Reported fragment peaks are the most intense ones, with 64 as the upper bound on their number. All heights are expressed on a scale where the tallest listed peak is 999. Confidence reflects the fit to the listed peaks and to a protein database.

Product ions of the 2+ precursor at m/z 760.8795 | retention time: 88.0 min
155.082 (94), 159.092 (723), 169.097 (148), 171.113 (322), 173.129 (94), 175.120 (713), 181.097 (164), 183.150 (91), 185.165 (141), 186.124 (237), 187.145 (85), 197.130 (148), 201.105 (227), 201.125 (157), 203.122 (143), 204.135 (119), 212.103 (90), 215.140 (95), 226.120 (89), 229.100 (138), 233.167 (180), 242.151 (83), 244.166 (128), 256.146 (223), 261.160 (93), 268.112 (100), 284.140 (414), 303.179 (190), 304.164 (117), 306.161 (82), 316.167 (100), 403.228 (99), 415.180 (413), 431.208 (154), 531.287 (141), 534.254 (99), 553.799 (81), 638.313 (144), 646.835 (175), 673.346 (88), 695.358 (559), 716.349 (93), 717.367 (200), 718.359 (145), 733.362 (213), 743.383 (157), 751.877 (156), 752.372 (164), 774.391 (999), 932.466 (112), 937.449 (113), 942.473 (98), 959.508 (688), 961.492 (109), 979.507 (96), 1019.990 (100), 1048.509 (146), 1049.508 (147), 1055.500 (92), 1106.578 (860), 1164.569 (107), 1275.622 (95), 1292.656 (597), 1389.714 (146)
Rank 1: MPWFK(cam)GWQVER 90%
Mods: carbamidomethylation on K5; Calculated monoisotopic mass: 1519.7394 Da; Precursor mass error: +3.3 ppm; Matched intensity: 63%; Cleavages seen: 10 of 10
Explained peaks:
155.082 94 ?
159.092 723 imm W
169.097 148 ?
171.113 322 ?
173.129 94 ?
175.120 713 y1
181.097 164 ?
183.150 91 ?
185.165 141 ?
186.124 237 ?
187.145 85 ?
197.130 148 ?
201.105 227 a2
201.125 157 ?
203.122 143 ?
204.135 119 ?
212.103 90 ?
215.140 95 ?
226.120 89 ?
229.100 138 b2
233.167 180 ?
242.151 83 ?
244.166 128 ?
256.146 223 int(PW-CO)
261.160 93 ?
268.112 100 ?
284.140 414 int(PW)
303.179 190 ?
304.164 117 y2
306.161 82 ?
316.167 100 ?
403.228 99 y3
415.180 413 b3
431.208 154 int(PWF)
531.287 141 y4
534.254 99 ?
553.799 81 y8++
638.313 144 y9-NH3++
646.835 175 y9++
673.346 88 int(PWFK(cam)G)
695.358 559 y10++
716.349 93 ?
717.367 200 y5
718.359 145 ?
733.362 213 ?
743.383 157 ?
751.877 156 precursor-H2O++
752.372 164 precursor-NH3++
774.391 999 y6
932.466 112 ?
937.449 113 ?
942.473 98 y7-NH3
959.508 688 y7
961.492 109 ?
979.507 96 ?
1019.990 100 ?
1048.509 146 ?
1049.508 147 ?
1055.500 92 ?
1106.578 860 y8
1164.569 107 ?
1275.622 95 y9-NH3
1292.656 597 y9
1389.714 146 y10

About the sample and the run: Biological source: Bombyx mori. The sample: material: whole animal; time: pupa, day 3 post-pupation; stage: pupa. Proteins were cut into peptides with trypsin. How were the spectra acquired? On Orbitrap Exploris 480, using HCD.